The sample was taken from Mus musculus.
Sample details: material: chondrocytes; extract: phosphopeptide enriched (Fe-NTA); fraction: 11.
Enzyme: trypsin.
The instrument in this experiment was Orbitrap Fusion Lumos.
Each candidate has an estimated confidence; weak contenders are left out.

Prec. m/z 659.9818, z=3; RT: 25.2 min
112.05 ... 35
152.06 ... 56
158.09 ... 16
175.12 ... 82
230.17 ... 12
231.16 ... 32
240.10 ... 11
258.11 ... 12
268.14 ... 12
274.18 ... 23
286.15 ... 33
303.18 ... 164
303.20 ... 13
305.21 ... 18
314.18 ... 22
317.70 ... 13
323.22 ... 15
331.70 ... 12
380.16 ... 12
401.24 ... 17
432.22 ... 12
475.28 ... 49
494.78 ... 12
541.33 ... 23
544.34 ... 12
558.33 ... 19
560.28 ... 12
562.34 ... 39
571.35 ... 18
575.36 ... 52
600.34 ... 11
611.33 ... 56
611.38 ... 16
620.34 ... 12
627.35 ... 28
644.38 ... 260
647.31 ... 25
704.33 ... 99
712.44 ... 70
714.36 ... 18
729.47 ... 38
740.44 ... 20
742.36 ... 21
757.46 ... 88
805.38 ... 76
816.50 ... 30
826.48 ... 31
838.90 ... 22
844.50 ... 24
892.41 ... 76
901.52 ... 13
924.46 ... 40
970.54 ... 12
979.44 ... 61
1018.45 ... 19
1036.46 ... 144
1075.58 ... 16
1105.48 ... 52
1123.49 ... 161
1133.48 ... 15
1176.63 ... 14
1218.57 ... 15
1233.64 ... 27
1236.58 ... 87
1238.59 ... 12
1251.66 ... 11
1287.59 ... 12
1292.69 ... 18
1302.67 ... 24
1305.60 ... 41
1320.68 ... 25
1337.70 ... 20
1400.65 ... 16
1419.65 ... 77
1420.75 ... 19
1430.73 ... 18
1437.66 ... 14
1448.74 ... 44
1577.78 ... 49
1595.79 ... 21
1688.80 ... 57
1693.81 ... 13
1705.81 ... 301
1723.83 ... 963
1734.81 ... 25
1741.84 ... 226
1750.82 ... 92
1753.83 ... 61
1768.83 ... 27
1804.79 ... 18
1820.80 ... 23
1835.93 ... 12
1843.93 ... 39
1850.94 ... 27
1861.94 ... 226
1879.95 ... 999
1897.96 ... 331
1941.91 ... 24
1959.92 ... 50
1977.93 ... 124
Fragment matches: 175.12 -> y1, 303.18 -> y2, 432.22 -> y3, 560.28 -> y4, 647.31 -> y5, 704.33 -> y6, 805.38 -> y7, 892.41 -> y8, 979.44 -> y9, 1036.46 -> y10, 1123.49 -> y11, 1236.58 -> y12, 231.16 -> b1++, 575.36 -> b2, 742.36 -> b3, 158.09 -> y1-NH3, 286.15 -> y2-NH3, 1018.45 -> y10-H2O, 1105.48 -> y11-H2O, 1218.57 -> y12-H2O, 1305.60 -> y13-H3PO4, 1419.65 -> y14-H3PO4, 558.33 -> b2-NH3, 644.38 -> b3-H3PO4, 757.46 -> b4-H3PO4, 844.50 -> b5-H3PO4, 924.46 -> b5-H2O, 901.52 -> b6-H3PO4, 494.78 -> b7-H3PO4++, 1075.58 -> b8-H3PO4, 1176.63 -> b9-H3PO4, 1233.64 -> b10-H3PO4, 1320.68 -> b11-H3PO4, 1400.65 -> b11-H2O, 1448.74 -> b12-H3PO4, 1577.78 -> b13-H3PO4, 714.36 -> a3, 1977.93 -> parent, 305.21 -> tag ion
First choice: [TMTpro]-RNS[Phospho]LSGSSTGSQEQR (98%)
Modifications: a TMTpro tag on the N-terminus and phosphorylation on S3 | Formula: C68[13C]7H130N25[15N]2O33P | Cleavages seen: 14 of 14 | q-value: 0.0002 | Species: Mus musculus | Precursor neutral mass: 1976.924 Da | Order not shown by the fragments: none